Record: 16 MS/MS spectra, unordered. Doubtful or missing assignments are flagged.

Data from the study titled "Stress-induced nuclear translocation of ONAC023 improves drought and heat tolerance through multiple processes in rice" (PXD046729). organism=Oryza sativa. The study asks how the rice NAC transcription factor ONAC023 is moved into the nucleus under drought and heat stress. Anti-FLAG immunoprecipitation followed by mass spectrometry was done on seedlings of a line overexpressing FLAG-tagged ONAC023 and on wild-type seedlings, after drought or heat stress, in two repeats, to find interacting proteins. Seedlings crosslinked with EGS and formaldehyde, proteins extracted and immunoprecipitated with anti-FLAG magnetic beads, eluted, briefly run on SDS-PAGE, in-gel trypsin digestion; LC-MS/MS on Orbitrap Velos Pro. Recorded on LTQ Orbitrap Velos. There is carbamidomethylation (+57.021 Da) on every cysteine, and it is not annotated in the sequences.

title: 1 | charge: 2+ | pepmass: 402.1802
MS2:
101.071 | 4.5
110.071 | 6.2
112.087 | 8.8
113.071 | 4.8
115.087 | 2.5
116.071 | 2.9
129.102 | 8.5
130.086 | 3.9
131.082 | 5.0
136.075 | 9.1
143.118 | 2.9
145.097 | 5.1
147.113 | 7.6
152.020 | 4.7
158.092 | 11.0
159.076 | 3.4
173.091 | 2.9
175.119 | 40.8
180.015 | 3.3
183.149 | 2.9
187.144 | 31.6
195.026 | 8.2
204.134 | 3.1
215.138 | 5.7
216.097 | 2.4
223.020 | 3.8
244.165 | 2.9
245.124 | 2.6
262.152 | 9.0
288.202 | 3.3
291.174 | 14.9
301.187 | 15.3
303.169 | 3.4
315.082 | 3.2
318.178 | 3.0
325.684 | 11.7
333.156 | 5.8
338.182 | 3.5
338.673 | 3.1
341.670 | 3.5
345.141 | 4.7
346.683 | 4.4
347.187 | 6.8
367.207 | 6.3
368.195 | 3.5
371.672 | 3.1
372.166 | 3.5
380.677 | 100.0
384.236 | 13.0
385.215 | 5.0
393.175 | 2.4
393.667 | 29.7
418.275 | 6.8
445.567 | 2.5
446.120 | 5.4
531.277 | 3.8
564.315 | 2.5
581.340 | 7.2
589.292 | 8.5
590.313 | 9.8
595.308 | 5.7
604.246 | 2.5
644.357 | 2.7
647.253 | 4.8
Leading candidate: FS(ph)SGGLR
Chance of being right: 0.85
Alternative assignments: FSS(ph)GGLR (prob. 0.15)
Precursor mass error: +10.4 ppm
Order not fixed by the main ion series: F1-S2, S3-G5
Ions assigned under the best match: y1+ = 175.119 | precursor-NH3++ = 393.667 | y4-H2O+ = 384.236 | y1-NH3+ = 158.092 | Imm-R-NH3 = 112.087 | y4-NH3+ = 385.215 | b6-H3PO4+ = 531.277 | y2+ = 288.202 | b2+ = 315.082 | precursor-H2O++ = 393.175

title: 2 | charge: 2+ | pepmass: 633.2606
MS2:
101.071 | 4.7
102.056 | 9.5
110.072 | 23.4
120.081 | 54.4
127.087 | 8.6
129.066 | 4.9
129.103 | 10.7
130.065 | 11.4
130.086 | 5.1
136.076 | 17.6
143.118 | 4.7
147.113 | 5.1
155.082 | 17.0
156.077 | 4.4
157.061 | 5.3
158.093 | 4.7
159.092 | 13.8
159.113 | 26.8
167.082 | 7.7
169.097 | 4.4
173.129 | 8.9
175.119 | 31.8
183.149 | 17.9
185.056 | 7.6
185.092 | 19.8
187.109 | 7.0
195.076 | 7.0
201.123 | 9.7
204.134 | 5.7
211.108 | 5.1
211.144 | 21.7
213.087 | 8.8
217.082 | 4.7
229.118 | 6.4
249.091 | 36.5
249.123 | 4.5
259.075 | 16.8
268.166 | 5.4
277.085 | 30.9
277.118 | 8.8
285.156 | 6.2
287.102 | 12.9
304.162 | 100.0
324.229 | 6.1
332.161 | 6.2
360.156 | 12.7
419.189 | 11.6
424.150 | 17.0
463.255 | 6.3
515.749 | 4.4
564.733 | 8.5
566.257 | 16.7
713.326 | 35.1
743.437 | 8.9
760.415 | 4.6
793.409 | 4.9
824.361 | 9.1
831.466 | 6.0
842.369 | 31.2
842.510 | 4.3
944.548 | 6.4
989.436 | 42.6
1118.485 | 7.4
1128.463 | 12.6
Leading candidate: M(ox)EFESS(ph)LQAK
Chance of being right: 0.80
Alternative assignments: M(ox)EFES(ph)SLQAK (prob. 0.20)
Ions assigned under the best match: Imm-F = 120.081 | y8+ = 989.436 | a2+ = 249.091 | y6+ = 713.326 | y7+ = 842.369 | b2+ = 277.085 | b3+ = 424.150 | b2-H2O+ = 259.075 | b3-CH4SO+ = 360.156 | y1-H2O+ = 129.103 | y2-NH3+ = 201.123 | Imm-E = 102.056 | y7-H2O+ = 824.361 | b2-CH4SO+ = 213.087 | y9+ = 1118.485 | y1-NH3+ = 130.086 | y1+ = 147.113 | Imm-Q = 101.071

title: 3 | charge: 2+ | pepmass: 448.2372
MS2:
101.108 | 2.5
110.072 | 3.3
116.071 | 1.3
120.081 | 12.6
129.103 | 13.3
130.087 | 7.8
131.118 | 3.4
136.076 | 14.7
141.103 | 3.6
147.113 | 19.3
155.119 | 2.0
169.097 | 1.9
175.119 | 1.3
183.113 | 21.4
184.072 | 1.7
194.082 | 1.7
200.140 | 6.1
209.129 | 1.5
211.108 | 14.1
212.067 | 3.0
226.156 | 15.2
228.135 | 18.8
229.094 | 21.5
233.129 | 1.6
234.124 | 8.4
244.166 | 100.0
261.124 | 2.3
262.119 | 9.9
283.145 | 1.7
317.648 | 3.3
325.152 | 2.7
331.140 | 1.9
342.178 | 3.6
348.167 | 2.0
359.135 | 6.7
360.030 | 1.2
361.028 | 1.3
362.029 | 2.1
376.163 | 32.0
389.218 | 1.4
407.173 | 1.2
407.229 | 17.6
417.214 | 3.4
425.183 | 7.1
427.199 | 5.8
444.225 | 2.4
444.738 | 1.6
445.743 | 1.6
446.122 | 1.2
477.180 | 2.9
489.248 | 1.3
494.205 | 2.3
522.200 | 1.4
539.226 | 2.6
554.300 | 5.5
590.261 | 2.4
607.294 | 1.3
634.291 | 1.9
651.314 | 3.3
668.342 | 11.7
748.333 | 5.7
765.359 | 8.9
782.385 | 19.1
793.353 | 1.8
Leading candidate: KPKT(ph)DPK as its M+2 isotope
Chance of being right: 0.99
Order not fixed by the main ion series: K3-D5
Ions assigned: y2+ = 244.166 | y1+ = 147.113 | b2+ = 226.156 | y1-H2O+ = 129.103 | y6+ = 765.359 | y1-NH3+ = 130.087 | y6-NH3+ = 748.333 | y3-NH3+ = 342.178 | a1+ = 101.108 | b2-NH3+ = 209.129 | y4-H2O+ = 522.200 | PKT(ph) internal = 407.173

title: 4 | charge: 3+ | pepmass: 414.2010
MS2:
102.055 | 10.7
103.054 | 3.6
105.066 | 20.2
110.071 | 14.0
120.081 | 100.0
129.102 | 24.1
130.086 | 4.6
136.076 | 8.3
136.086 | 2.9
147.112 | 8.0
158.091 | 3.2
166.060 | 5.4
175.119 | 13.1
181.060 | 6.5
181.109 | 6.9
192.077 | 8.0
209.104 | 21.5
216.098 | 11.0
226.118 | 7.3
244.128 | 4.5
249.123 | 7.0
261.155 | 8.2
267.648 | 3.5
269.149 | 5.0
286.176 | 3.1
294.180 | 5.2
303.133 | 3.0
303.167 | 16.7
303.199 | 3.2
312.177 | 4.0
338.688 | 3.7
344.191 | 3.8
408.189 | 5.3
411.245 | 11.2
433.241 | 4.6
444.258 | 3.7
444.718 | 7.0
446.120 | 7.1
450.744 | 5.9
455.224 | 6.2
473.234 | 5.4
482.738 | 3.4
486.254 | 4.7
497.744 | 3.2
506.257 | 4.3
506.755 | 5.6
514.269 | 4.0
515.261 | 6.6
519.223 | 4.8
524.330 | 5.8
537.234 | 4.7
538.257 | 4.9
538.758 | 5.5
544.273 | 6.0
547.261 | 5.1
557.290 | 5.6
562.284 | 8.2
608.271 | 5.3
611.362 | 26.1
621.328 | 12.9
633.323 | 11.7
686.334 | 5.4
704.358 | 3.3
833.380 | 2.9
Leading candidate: unassigned

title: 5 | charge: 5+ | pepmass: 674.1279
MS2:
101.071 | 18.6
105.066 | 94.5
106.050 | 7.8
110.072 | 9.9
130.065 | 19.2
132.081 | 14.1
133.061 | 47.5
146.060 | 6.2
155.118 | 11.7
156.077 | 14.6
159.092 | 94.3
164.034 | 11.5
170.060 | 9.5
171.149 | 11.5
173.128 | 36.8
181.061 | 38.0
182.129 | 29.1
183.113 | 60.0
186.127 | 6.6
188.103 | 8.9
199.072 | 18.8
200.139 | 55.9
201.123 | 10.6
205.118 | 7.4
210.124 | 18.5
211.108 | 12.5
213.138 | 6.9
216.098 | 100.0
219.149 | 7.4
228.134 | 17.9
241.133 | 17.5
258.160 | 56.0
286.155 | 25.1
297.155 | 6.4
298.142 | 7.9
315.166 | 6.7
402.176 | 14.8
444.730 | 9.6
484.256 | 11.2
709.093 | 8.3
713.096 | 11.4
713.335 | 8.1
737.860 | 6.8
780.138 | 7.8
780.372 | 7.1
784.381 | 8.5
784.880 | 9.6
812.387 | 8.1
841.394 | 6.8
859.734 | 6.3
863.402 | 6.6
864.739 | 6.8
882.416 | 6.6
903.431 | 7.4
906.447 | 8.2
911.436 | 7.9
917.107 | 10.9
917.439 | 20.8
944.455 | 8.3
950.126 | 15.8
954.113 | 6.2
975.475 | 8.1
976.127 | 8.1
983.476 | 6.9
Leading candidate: not identified

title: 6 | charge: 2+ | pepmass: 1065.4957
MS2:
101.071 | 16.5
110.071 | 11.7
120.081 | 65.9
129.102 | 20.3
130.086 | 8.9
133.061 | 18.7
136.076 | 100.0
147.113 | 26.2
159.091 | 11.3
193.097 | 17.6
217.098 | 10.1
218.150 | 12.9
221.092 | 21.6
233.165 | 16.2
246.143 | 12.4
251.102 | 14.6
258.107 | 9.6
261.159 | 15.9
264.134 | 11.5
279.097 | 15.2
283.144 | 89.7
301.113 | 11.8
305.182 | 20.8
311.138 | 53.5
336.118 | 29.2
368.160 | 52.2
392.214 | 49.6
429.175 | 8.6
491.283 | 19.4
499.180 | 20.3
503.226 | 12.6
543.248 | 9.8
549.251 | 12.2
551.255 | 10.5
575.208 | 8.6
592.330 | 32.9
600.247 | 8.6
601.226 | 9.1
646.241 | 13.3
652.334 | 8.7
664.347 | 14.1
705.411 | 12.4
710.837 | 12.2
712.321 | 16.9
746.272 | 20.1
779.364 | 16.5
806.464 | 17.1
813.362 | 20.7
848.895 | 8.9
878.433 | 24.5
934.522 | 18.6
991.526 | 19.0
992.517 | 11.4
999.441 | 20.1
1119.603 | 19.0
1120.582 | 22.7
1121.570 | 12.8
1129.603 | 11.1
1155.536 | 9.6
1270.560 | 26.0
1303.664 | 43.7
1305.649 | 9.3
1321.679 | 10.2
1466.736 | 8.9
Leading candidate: none found

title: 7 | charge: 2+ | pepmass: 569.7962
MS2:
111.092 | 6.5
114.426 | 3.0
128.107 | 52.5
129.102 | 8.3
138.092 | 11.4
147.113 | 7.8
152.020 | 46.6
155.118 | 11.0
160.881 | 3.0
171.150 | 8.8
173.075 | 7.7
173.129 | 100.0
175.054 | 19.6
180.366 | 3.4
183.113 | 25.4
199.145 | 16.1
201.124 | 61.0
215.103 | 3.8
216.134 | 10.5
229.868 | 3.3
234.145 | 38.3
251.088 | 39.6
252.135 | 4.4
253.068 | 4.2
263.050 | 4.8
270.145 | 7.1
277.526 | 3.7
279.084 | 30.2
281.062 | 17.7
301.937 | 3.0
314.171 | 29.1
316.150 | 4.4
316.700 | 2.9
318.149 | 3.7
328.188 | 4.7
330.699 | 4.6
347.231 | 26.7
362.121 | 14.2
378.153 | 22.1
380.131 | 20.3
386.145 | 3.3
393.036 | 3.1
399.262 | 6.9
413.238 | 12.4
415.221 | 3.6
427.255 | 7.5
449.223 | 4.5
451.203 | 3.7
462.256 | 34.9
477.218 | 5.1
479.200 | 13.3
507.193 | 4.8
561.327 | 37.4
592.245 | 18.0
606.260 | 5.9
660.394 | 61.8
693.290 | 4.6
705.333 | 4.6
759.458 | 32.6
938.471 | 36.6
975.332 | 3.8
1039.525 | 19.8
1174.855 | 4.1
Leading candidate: no confident match

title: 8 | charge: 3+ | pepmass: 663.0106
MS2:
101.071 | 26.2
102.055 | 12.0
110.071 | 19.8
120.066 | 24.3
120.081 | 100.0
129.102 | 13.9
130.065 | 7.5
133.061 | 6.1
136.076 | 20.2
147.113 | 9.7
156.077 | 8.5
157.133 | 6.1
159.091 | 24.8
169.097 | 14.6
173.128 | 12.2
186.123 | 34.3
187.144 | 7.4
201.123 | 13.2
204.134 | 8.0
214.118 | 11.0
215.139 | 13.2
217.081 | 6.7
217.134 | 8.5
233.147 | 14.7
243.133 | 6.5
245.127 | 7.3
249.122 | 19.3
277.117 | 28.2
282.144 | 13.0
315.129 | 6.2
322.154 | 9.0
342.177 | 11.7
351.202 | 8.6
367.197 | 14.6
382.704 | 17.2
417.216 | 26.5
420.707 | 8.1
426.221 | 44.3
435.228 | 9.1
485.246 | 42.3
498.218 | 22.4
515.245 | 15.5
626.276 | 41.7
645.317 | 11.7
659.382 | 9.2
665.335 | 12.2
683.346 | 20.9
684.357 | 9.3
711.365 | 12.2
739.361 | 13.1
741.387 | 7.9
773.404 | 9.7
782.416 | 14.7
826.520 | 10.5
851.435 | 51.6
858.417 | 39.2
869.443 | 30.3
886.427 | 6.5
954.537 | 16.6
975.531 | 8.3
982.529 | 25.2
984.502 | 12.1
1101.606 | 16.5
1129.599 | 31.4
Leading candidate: no reliable match

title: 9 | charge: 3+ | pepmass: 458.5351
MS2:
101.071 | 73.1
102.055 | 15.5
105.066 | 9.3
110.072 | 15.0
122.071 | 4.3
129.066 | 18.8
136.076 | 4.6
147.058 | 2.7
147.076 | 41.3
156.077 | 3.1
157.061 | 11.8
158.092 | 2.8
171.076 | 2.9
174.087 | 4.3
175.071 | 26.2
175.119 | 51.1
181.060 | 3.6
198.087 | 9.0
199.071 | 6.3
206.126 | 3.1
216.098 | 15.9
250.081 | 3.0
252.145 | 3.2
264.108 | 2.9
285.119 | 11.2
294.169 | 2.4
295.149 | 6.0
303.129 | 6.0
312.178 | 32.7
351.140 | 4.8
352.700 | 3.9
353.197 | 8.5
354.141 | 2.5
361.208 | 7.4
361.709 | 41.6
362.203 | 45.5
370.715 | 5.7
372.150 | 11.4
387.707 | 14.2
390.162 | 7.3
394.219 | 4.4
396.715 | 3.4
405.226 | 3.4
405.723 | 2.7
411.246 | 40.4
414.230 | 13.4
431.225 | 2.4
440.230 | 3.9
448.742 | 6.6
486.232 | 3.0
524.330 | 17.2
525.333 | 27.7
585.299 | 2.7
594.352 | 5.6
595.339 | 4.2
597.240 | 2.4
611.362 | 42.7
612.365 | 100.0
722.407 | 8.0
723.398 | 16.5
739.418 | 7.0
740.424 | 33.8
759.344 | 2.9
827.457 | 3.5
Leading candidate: no peptide assigned

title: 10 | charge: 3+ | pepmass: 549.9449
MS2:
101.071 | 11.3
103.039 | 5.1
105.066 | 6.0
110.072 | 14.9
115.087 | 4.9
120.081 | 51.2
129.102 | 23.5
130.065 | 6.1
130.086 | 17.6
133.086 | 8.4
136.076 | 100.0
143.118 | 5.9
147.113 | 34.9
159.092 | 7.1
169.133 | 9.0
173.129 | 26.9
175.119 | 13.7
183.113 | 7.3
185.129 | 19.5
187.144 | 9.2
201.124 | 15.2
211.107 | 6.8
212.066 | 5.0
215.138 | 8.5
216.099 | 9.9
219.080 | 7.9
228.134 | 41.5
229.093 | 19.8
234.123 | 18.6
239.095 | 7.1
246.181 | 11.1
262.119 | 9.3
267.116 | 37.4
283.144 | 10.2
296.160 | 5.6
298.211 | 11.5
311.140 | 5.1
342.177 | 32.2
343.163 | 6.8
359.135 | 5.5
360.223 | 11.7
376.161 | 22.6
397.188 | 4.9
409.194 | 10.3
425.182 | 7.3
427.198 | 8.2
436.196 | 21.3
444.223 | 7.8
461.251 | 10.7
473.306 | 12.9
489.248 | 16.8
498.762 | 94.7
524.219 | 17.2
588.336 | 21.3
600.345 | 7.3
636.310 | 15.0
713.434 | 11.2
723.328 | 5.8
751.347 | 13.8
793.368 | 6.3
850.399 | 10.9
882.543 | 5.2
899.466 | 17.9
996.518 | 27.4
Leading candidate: none found

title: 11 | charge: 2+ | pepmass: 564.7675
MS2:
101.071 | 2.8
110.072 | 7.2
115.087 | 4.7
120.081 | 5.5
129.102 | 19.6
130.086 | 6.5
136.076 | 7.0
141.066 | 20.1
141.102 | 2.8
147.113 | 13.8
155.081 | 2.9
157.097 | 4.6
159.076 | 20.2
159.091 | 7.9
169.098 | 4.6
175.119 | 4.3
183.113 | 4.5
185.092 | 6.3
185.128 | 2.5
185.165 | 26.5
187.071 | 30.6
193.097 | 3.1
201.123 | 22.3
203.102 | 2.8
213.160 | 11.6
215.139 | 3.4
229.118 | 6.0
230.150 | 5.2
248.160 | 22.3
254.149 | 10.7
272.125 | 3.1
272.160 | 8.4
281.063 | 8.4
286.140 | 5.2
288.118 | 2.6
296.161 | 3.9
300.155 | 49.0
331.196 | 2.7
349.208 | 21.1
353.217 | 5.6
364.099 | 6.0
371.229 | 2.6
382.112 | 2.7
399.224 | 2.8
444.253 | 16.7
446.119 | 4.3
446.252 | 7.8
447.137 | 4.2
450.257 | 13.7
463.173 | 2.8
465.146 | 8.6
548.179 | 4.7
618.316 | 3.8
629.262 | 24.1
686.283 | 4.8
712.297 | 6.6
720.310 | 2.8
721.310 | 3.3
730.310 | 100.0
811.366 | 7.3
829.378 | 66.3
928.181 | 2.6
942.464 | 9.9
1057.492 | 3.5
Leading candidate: LADVTET(ph)TAK
Chance of being right: 0.70
Alternative assignments: LADVTETT(ph)AK (prob. 0.25)
Ions assigned under the best match: y7+ = 829.378 | b3+ = 300.155 | AD internal = 187.071 | y2-NH3+ = 201.123 | AD-CO internal = 159.076 | y1-H2O+ = 129.102 | y1+ = 147.113 | a3+ = 272.160 | y7-H2O+ = 811.366 | y6-H2O+ = 712.297 | y1-NH3+ = 130.086 | ADV internal = 286.140 | b4+ = 399.224 | a4+ = 371.229 | b2+ = 185.128

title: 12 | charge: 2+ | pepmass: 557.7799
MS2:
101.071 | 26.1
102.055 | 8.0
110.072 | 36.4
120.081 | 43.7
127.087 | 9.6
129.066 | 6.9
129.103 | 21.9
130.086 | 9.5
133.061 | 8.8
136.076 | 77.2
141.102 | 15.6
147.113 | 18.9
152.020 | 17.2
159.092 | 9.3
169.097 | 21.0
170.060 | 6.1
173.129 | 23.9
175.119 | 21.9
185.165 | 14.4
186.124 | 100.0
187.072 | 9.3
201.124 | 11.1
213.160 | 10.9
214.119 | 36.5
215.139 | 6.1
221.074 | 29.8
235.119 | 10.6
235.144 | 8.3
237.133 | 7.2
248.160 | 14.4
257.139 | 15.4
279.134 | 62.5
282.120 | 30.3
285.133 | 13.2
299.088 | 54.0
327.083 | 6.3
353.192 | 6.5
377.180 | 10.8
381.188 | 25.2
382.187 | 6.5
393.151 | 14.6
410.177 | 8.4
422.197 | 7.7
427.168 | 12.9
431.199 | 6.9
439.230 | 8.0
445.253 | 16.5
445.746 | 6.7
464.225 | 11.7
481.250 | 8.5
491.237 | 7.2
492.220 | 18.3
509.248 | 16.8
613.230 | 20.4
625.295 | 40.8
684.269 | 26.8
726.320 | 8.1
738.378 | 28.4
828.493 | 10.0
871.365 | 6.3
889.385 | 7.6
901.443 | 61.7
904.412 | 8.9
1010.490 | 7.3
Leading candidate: unassigned

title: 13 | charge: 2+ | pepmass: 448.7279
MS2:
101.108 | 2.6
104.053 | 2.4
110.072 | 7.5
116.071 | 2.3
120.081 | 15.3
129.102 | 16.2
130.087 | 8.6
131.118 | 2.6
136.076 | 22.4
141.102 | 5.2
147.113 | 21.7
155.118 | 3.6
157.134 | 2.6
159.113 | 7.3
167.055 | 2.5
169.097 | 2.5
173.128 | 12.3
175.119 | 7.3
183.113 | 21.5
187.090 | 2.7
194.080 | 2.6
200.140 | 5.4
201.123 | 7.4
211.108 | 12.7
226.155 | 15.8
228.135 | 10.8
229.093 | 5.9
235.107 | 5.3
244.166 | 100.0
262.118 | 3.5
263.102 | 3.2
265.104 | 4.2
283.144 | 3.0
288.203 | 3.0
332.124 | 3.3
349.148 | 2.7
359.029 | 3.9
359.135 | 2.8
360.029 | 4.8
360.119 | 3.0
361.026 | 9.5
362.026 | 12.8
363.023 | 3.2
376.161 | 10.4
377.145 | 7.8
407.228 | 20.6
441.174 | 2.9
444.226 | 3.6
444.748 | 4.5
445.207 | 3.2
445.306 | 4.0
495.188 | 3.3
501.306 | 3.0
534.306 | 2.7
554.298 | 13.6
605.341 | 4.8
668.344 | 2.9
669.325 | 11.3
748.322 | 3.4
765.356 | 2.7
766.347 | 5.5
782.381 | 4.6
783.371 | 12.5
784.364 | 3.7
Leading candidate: LNDLT(ph)IK
Chance of being right: 0.99
Precursor mass error: -0.4 ppm
Order not fixed by the main ion series: L4-I6
Ions assigned: y1+ = 147.113 | y1-H2O+ = 129.102 | y4+ = 554.298 | b2-NH3+ = 211.108 | y6+ = 783.371 | y5+ = 669.325 | b2+ = 228.135 | y1-NH3+ = 130.087 | y6-NH3+ = 766.347 | a2+ = 200.140 | y6+ isotope = 784.364 | y6-H2O+ = 765.356 | Imm-K = 101.108

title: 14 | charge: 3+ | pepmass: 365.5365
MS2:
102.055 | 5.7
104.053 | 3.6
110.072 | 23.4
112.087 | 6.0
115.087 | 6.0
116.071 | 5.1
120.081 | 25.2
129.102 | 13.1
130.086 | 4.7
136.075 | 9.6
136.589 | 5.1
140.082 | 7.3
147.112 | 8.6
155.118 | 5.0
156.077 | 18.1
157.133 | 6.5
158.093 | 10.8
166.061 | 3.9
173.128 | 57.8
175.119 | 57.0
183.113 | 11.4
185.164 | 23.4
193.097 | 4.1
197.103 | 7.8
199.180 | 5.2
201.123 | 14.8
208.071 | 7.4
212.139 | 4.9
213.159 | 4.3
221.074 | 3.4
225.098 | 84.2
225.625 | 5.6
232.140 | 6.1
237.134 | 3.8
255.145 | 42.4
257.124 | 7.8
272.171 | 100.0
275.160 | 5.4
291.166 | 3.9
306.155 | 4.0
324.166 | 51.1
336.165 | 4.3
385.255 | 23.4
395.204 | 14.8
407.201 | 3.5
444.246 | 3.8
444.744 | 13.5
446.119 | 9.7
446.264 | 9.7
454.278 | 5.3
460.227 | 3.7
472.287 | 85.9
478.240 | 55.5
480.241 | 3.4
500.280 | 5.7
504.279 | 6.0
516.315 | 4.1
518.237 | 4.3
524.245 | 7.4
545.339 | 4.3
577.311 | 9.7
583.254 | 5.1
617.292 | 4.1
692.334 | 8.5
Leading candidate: IVRAT(ph)SLPR as its M+2 isotope
Chance of being right: 0.95
Order not fixed by the main ion series: I1-V2, R3-T5
Ions assigned: y2+ = 272.171 | y4+ = 472.287 | y1+ = 175.119 | y2-NH3+ = 255.145 | a2+ = 185.164 | y3+ = 385.255 | y1-NH3+ = 158.093 | Imm-R-NH3 = 112.087 | y4-H2O+ = 454.278 | y2++ = 136.589 | b4-NH3++ = 212.139 | b2+ = 213.159

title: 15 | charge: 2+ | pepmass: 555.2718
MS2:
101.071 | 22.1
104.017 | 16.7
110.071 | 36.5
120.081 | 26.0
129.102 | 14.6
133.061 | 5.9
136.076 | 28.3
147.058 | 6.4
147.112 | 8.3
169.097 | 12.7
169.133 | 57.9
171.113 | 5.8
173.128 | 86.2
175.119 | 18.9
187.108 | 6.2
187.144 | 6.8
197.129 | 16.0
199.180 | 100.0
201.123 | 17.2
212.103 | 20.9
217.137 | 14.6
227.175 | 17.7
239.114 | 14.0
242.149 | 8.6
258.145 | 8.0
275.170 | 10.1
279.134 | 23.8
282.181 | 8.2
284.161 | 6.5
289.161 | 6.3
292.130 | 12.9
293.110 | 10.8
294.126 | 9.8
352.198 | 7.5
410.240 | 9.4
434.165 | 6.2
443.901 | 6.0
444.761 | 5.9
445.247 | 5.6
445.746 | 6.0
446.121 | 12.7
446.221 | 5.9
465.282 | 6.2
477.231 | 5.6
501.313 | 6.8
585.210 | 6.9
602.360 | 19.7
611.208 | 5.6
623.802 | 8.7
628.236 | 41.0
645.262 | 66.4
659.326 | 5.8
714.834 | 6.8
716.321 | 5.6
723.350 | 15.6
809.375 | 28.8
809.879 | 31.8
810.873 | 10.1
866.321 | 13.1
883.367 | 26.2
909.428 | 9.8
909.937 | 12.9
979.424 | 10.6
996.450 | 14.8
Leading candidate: no peptide assigned

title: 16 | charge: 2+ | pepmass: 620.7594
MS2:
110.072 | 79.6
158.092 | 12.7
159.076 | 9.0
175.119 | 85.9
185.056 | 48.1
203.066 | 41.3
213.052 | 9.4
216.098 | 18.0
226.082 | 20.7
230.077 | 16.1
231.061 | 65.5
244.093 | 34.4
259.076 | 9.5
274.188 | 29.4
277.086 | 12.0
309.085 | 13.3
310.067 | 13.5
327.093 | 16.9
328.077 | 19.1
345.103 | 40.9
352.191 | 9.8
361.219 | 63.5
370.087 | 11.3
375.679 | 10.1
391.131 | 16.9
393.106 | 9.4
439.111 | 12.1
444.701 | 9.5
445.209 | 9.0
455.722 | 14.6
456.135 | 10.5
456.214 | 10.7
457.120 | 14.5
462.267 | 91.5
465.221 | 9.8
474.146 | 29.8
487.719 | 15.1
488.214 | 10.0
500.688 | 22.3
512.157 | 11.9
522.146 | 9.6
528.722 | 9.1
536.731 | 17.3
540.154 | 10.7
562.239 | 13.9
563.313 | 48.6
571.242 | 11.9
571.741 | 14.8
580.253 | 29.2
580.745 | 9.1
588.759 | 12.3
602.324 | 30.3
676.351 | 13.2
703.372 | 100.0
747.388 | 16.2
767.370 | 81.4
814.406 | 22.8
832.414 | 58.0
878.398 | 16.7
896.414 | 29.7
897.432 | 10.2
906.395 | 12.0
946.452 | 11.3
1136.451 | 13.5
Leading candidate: none found